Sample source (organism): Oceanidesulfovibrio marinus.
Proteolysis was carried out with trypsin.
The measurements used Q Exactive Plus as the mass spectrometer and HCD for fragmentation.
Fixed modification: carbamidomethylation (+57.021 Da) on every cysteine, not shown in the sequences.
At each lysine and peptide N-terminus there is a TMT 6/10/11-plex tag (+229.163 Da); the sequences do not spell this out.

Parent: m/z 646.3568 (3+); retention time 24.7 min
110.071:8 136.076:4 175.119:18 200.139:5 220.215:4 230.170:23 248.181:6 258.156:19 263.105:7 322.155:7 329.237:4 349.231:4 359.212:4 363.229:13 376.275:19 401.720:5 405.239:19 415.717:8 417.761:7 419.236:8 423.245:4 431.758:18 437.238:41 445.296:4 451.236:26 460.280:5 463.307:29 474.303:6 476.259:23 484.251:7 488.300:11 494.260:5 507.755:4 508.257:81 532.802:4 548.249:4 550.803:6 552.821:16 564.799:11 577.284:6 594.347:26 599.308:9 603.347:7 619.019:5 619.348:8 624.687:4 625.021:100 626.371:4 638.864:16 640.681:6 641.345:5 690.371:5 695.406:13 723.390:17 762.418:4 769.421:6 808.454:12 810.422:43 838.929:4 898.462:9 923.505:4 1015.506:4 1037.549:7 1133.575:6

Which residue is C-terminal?
Arginine (R)

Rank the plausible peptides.
1) RIPEHLETALPEM[Oxidation]R, firm, 99%

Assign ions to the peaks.
ion	m/z
immonium H	110.071
y1	175.119
tag ion	230.170
y2-CH4SO	258.156
y2	322.155
b4++	363.229
b5-NH3++	423.245
b5++	431.758
y4-CH4SO	484.251
b6++	488.300
y4	548.249
b7++	552.821
b8++	603.347
precursor-CH4SO+++	625.021
b9++	638.864
precursor-NH3+++	640.681
b10++	695.406
y7-CH4SO	769.421
b12++	808.454
y8-CH4SO	898.462